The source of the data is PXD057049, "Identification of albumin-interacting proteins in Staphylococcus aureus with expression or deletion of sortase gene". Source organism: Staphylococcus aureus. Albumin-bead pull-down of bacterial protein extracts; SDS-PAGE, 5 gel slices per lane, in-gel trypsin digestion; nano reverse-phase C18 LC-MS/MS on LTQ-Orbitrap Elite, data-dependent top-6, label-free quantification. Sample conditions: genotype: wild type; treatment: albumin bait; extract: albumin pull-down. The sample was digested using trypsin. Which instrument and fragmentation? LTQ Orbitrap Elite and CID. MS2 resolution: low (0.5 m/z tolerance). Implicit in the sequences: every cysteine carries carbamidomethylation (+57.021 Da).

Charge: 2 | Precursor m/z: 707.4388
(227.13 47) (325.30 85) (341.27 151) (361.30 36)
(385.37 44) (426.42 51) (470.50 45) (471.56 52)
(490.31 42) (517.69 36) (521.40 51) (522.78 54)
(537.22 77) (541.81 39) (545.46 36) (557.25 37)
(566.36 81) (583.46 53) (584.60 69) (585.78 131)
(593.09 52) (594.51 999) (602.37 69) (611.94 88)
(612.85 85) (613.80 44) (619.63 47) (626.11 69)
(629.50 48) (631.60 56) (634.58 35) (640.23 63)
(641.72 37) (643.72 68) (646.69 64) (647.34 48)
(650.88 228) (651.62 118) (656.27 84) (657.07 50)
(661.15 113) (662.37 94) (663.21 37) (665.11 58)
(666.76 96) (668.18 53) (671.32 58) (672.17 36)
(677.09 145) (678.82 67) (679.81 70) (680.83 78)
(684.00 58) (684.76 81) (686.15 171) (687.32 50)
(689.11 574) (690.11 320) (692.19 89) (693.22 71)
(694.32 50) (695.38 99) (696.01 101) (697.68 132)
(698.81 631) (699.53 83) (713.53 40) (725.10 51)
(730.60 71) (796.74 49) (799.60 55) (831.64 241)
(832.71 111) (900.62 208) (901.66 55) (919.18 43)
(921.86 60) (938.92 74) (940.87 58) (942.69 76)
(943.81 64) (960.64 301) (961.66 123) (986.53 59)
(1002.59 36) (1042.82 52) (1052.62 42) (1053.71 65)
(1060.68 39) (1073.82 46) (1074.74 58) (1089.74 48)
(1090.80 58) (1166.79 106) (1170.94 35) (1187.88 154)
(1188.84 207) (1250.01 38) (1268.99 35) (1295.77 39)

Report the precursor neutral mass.
1412.863 Da. Working: subtract the proton mass 1.00728 from the m/z, then multiply by 2.

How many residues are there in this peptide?
It has 13 residues.

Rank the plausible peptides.
IINIETGKIALTK (high, 99%)

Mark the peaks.
341.27 b(3), 361.30 y(3), 426.42 a(4), 545.46 y(5), 566.36 b(5)-NH3, 583.46 b(5), 594.51 y(11)²⁺, 650.88 y(12)²⁺, 698.81 precursor-H2O²⁺, 730.60 y(7), 831.64 y(8), 832.71 y(8) 13C, 942.69 y(9)-H2O, 960.64 y(9), 961.66 y(9) 13C, 1053.71 b(10), 1166.79 b(11), 1187.88 y(11)

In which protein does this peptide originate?
Conserved virulence factor B (cvfB, A0A0D3Q734), residues 278 to 290.

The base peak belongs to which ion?
At m/z 594.51: y(11)²⁺, corresponding to the last 11 residues (NIETGKIALTK), charge 2+.

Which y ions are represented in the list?
y3, y5, y7, y8, y9, y11 and y12.

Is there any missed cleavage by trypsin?
Total missed: 1 (after K8).